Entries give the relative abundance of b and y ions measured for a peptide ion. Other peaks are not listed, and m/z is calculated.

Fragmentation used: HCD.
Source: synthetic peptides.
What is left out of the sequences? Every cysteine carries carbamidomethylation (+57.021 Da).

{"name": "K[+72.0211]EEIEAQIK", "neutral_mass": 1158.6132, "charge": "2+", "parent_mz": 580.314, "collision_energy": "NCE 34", "mass_to_charge": [147.11,230.15,260.20,330.17,351.17,388.26,459.21,459.29,572.29,588.34,701.34,701.42,830.46,900.43,959.50], "abundance": [68,7,33,50,5,11,48,39,9,39,8,26,100,11,47], "ann": ["y1","y4++","y2","b2","b5++","y3","b3","y4","b4","y5","b5","y6","y7","b7","y8"]}

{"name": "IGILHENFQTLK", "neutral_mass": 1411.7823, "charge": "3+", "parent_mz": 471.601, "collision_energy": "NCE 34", "mass_to_charge": [147.11,171.11,260.20,284.20,361.24,489.30,508.76,565.30,621.85,636.37,650.36,750.41,879.46,1016.52,1129.60,1153.60], "abundance": [59,33,29,7,27,9,100,24,6,8,55,32,71,46,12,5], "ann": ["y1","b2","y2","b3","y3","y4","y8++","y9++","y10++","y5","y11++","y6","y7","y8","y9","b10"]}

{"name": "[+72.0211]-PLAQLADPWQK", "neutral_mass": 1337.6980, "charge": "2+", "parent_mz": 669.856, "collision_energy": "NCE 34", "mass_to_charge": [147.11,170.08,275.17,283.17,354.20,461.25,482.26,558.30,595.34,673.33,744.37,857.45,985.51,1056.55,1169.63], "abundance": [15,85,16,94,49,11,11,100,9,11,19,23,8,13,3], "ann": ["y1","b1","y2","b2","b3","y3","b4","y4","b5","y5","y6","y7","y8","y9","y10"]}

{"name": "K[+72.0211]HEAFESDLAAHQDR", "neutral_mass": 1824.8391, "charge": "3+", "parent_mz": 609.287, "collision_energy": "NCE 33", "mass_to_charge": [175.12,269.63,278.14,290.15,313.65,338.18,343.17,349.17,405.71,407.69,418.20,451.21,463.23,467.22,506.74,508.72,538.26,555.26,565.26,571.27,600.78,626.30,636.30,644.80,680.32,685.33,697.34,704.83,744.84,810.42,813.37,814.37,826.37,901.41,925.45,1012.48,1016.43,1129.52,1141.52,1200.55,1271.59,1288.59,1359.63,1488.67], "abundance": [36,1,45,10,27,92,3,24,27,12,40,4,5,31,14,18,24,98,3,7,3,100,3,14,16,31,97,1,19,24,12,29,3,6,17,30,96,13,14,8,8,5,3,1], "ann": ["y1","b4++","y4++","y2","y5++","b2","b5++","y6++","y7++","b6++","y3","b7++","y8++","b3","y9++","b8++","b4","y4","b9++","y10++","b10++","y5","b11++","y11++","y12++","b5","y6","b12++","y13++","y7","y14++","b6","b14++","b7","y8","y9","b8","b9","y10","b10","b11","y11","y12","y13"]}

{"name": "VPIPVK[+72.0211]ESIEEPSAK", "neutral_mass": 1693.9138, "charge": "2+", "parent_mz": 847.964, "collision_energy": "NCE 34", "mass_to_charge": [147.11,197.13,218.15,310.21,402.23,407.27,506.33,531.28,595.30,660.32,693.36,773.40,860.44,989.48,1189.59,1288.66,1385.72], "abundance": [20,100,12,18,62,10,7,10,12,12,61,7,26,24,36,9,88], "ann": ["y1","b2","y2","b3","y4","b4","b5","y5","y10++","y6","y12++","y7","y8","y9","y10","y11","y12"]}

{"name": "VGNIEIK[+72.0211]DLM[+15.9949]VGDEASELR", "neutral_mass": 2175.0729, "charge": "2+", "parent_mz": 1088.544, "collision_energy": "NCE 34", "mass_to_charge": [175.12,271.14,288.20,513.27,704.36,819.38,876.41,975.47,1122.51,1235.59,1350.62,1550.74], "abundance": [68,100,45,38,59,29,90,66,31,29,48,35], "ann": ["y1","b3","y2","b5","y6","y7","y8","y9","y10","y11","y12","y13"]}

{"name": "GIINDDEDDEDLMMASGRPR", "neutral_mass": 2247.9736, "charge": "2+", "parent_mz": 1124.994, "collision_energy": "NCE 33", "mass_to_charge": [171.11,175.12,272.17,284.20,485.29,513.27,567.28,572.33,631.80,643.36,689.32,746.83,774.40,811.35,868.86,905.44,926.38,983.40,987.39,1018.53,1039.94,1133.56,1231.46,1262.60,1377.62], "abundance": [16,23,56,10,8,6,20,13,88,23,100,24,22,94,90,16,6,18,9,95,23,15,13,36,15], "ann": ["b2","y1","y2","b3","y4","b5","y10++","y5","y11++","y6","y12++","y13++","y7","y14++","y15++","y8","y16++","y17++","b9","y9","y18++","y10","b11","y11","y12"]}